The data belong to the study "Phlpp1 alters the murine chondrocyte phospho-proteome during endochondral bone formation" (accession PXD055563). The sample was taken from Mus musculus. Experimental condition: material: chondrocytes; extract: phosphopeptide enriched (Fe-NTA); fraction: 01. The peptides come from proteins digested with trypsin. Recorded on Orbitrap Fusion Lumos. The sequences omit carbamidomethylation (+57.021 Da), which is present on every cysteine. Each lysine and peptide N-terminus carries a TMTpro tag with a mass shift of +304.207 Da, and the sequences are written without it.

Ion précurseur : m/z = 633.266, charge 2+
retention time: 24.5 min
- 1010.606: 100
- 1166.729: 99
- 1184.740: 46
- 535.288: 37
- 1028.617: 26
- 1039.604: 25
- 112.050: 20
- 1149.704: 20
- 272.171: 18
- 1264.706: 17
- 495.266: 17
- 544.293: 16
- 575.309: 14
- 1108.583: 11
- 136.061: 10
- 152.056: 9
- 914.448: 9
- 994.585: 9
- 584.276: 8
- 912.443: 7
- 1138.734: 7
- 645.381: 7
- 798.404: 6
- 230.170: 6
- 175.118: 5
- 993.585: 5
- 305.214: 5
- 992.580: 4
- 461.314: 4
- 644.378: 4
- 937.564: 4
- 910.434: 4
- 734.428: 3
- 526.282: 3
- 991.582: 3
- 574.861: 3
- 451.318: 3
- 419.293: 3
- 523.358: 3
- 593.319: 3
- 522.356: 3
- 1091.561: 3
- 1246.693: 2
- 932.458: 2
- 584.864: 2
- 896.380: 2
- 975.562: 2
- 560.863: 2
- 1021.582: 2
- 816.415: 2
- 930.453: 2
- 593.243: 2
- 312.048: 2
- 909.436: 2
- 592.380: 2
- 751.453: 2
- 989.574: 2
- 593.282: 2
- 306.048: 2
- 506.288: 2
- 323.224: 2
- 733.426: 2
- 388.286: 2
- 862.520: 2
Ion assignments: 175.118 [y1], 272.171 [y2], 305.214 [intact tag], 495.266 [y5-H3PO4], 506.288 [b3], 575.309 [b4-H3PO4], 584.276 [precursor-H3PO4 2+], 593.243 [y5], 896.380 [b7-H3PO4]
Peptide candidates: {"GSGS(ph)PGS(ph)PR": "fairly confident, 90%"}
Explained intensity: 11%; Bonds covered: 4 of 8; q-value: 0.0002; Organism: Mus musculus; Observed mass: 1264.517 Da; Order not fixed by the main ion series: G1-G3, P5-S7